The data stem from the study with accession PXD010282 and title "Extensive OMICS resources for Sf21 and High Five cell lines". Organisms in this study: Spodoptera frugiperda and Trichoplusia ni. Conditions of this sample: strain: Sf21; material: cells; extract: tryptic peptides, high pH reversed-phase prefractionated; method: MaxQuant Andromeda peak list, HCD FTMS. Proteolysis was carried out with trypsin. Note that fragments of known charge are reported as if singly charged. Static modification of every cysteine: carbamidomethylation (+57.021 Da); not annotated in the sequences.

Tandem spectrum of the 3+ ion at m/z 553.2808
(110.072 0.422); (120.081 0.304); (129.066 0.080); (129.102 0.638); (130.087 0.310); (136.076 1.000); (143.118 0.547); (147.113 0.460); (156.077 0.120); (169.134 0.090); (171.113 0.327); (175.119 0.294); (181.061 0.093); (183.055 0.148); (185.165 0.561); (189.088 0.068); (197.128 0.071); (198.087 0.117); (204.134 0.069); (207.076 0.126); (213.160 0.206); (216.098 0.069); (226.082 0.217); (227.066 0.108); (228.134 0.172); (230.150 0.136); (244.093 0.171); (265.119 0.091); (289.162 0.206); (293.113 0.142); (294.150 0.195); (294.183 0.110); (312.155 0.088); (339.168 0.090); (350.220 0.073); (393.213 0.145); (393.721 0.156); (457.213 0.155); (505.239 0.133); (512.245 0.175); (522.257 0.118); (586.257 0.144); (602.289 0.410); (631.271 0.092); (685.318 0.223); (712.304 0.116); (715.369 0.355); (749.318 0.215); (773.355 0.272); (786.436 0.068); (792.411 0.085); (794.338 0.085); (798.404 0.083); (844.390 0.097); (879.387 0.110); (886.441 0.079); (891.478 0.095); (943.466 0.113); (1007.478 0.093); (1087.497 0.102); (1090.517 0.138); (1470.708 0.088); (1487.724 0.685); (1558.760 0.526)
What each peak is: y1 +R = 175.119, y2 +N = 289.162, y4 +SE = 505.239, y5 +P = 602.289, y6 +L = 715.369, y9 +PYD = 1090.517, y13 = 1487.724, y14 +A = 1558.760, b2 +VA = 171.113, b3 +G = 228.134, b9 = 943.466, y13-NH3 = 1470.708, a2 = 143.118, Y immonium = 136.076
Best match: VAGPSRPYDLPSENR [near certain]
PTMs: none
Formula: C71H112N22O24
Share of listed intensity explained: 38%
Bonds covered: 9 of 14
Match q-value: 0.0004
Protein match: BLOC-1-related complex subunit 6 (LOC118272003, A0A9R0D891)
Species: Spodoptera frugiperda